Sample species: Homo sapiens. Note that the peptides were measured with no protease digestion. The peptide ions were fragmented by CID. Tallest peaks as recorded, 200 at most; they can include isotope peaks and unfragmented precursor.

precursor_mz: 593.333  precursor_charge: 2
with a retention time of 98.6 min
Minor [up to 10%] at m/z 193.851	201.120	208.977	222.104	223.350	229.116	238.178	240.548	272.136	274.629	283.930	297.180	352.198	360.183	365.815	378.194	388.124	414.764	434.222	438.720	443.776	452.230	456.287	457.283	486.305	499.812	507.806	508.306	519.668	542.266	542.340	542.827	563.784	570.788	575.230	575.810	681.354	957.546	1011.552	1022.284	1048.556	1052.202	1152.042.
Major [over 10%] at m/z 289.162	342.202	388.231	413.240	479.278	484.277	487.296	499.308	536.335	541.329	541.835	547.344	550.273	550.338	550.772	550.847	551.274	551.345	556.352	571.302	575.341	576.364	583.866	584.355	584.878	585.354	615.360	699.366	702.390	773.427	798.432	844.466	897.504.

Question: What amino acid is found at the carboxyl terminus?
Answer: Arginine [R].

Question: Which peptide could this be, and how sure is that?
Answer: DLLAASQVVNR
Estimated confidence: 99%

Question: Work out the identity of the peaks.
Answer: a2 (201.120) | b2 (229.116) | y2-NH3 (272.136) | y2 (289.162) | b3 (342.202) | y3 (388.231) | b4 (413.240) | y9^2 (479.278) | b5 (484.277) | y4 (487.296) | b6 (571.302) | y5 (615.360) | b7-H2O (681.354) | b7 (699.366) | y6 (702.390) | y7 (773.427) | b8 (798.432) | y8 (844.466) | b9 (897.504) | y9 (957.546) | b10 (1011.552)